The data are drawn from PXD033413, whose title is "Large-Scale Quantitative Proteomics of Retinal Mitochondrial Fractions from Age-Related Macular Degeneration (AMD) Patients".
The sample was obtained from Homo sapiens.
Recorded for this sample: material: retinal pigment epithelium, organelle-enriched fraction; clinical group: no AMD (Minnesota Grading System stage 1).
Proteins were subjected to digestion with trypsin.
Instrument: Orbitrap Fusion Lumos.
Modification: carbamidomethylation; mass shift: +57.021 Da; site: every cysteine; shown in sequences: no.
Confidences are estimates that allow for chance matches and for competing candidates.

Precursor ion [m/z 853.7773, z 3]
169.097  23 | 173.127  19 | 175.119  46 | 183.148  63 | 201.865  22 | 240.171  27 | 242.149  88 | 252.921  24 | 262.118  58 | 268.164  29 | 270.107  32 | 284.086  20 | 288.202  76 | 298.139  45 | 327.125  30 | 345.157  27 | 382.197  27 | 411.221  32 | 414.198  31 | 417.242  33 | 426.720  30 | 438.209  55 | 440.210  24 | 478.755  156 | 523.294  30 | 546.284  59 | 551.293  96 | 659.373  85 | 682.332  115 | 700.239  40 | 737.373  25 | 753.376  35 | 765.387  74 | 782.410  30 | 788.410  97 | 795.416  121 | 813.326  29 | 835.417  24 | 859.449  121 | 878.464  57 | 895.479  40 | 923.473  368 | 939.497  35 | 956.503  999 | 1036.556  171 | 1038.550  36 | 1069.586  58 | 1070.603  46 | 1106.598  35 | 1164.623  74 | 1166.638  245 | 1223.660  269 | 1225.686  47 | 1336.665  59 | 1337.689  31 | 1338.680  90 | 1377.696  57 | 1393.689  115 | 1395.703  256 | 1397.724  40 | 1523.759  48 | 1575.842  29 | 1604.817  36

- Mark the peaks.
  y1 +R = 175.119; y2 +L = 288.202; y3 +E = 417.242; y4 +E = 546.284; y5 +L = 659.373; y6 +E = 788.410; y7 +A = 859.449; y8 +P = 956.503; y8²⁺ = 478.755; y9 +L = 1069.586; y10 +P = 1166.638; y11 +G = 1223.660; y12 +D = 1338.680; y13 +G = 1395.703; y14 +Q = 1523.759; y18²⁺ = 939.497; b5 = 438.209; b6 +L = 551.293; b7 +M = 682.332; b8 +L = 795.416; b9²⁺ +G = 426.720; b10 +A = 923.473; b11 +L = 1036.556; b12 +Q = 1164.623; b14 +GD = 1336.665; b15 +G = 1393.689; y13-H2O = 1377.696; y14-H2O²⁺ = 753.376; a6 = 523.294; a10 = 895.479; int(PA) = 169.097; int(LQ) = 242.149; int(GPL) = 268.164; int(DGP) = 270.107; int(PAE) = 298.139; int(LPAE) = 411.221; int(LQGD) = 414.198

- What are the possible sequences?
  AATHGLMLGALQGDGPLPAELEELR
Match probability: 99%

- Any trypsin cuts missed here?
  None were missed.

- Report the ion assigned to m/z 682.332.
  The ion at m/z 682.332 is b7, corresponding to the first 7 residues (AATHGLM), charge 1+.

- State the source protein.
  RUS family member 1 (RUSF1, Q96GQ5), residues 381 to 405.